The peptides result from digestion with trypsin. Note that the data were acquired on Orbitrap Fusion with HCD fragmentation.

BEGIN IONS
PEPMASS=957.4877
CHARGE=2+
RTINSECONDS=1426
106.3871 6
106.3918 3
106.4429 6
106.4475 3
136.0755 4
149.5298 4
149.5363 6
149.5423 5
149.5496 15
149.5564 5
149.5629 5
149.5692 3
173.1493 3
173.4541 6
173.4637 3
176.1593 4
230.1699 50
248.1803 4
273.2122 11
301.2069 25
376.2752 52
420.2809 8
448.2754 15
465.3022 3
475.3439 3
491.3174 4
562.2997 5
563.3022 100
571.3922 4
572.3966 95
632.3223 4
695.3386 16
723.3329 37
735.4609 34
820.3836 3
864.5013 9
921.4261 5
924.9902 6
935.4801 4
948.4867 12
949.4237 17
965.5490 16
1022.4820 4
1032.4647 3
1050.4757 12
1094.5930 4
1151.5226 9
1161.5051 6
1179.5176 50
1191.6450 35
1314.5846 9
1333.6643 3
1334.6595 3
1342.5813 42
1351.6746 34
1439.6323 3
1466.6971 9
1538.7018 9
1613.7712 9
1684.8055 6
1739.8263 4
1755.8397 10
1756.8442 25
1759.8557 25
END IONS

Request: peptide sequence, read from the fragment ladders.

The precursor ion at m/z 957.4877 carries charge 2+, so its neutral mass is 1912.961 Da.

In the y series, reading runs from the C-terminus and begins at water plus a proton (19.018):
y1 376.2752: +357.2574 = K(+229.16)
y2 475.3439: +99.0687 = V
y3 572.3966: +97.0527 = P
y4 735.4609: +163.0643 = Y
y5 864.5013: +129.0404 = E
y6 965.5490: +101.0477 = T
y7 1094.5930: +129.0440 = E
y8 1191.6450: +97.0520 = P
y9 1351.6746: +160.0296 = C(+57.02)
y10 1466.6971: +115.0225 = D
y11 1613.7712: +147.0741 = F
Intact peptide (MH+) less the final y ion: 300.20 = A with the terminal +229.16

Starting from a proton (1.007), the b series reads from the N-terminus:
b1 301.2069: +300.1996 = A with the terminal +229.16
b2 448.2754: +147.0685 = F
b3 563.3022: +115.0268 = D
b4 723.3329: +160.0307 = C(+57.02)
b5 820.3836: +97.0507 = P
b6 949.4237: +129.0401 = E
b7 1050.4757: +101.0520 = T
b8 1179.5176: +129.0419 = E
b9 1342.5813: +163.0637 = Y
b10 1439.6323: +97.0510 = P
b11 1538.7018: +99.0695 = V
The last b ion falls 357.26 short of MH+ minus water, which corresponds to K(+229.16)

Calculated mass 1912.965 Da; matched peptide [TMT6plex]-AFDC[Carbamidomethyl]PETEYPVK[TMT6plex].

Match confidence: 0.99
Assignments: imm(Y) 136.08; cleaved tag 230.17; a1 273.21; b1 301.21; y1 376.28; a2 420.28; b2 448.28; y2 475.34; b3 563.30; y3 572.40; a4 695.34; b4 723.33; y4 735.46; b5 820.38; y5 864.50; precursor-H2O^2 948.49; b6 949.42; y6 965.55; a7 1022.48; b7-H2O 1032.46; b7 1050.48; y7 1094.59; a8 1151.52; b8-H2O 1161.51; b8 1179.52; y8 1191.65; a9 1314.58; y9-H2O 1333.66; y9-NH3 1334.66; b9 1342.58; y9 1351.67; b10 1439.63; y10 1466.70; b11 1538.70; y11 1613.77